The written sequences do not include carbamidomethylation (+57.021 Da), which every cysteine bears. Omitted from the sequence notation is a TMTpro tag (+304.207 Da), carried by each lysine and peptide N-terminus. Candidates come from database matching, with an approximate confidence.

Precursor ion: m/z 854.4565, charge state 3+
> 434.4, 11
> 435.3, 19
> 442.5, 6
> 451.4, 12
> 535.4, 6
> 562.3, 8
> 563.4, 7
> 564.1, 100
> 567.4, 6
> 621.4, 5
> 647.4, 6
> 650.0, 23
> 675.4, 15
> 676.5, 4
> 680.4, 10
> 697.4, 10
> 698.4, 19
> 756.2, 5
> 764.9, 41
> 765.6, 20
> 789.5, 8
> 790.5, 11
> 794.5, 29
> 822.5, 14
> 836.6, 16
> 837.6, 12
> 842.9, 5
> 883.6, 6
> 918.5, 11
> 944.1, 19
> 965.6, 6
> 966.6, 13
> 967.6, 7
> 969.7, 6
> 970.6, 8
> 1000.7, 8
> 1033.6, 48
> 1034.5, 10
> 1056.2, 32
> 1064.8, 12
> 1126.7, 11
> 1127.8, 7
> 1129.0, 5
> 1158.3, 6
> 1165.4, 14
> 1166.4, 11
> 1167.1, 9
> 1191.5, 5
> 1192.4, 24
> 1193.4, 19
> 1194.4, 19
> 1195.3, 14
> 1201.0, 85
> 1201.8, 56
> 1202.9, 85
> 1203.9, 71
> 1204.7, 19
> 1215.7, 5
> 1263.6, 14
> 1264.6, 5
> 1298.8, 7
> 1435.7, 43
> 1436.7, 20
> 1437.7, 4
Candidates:
- EQINEDTEGDGGEKK (confidence 0.99)
Modifications: only the fixed ones; Formula: C89[13C]21H180N22[15N]6O40; Calculated mass: 2560.3438 Da; Mass error: +1.5 ppm; Intensity explained: 44%; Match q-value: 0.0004; Stretches of unproven order: T7-E8, G12-E13
Fragment ions: 451.4 y1+, 883.6 y2+, 442.5 y2++, 535.4 y4++, 1126.7 y5+, 564.1 y5++, 621.4 y6++, 1298.8 y7+, 650.0 y7++, 764.9 y9++, 822.5 y10++, 944.1 y12++, 1000.7 y13++, 1064.8 y14++, 562.3 b2+, 675.4 b3+, 789.5 b4+, 918.5 b5+, 1033.6 b6+, 1263.6 b8+, 1435.7 b10+, 1056.2 b14++, 647.4 a3+, 434.4 b1+ or y1-NH3+, 676.5 b3+ iso1, 1034.5 b6+ iso1, 1127.8 y5+ iso1, 1264.6 b8+ iso1, 1436.7 b10+ iso1

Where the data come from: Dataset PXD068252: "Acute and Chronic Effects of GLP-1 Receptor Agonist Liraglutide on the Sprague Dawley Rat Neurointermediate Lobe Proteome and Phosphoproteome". The sample derives from Rattus norvegicus. Sample conditions: material: neurointermediate lobe of pituitary; strain: Sprague Dawley; fraction: 10. Proteolysis: trypsin. Spectra were acquired by CID fragmentation; the instrument was Orbitrap Fusion Lumos. Expect fragment mass errors of up to 0.5 m/z.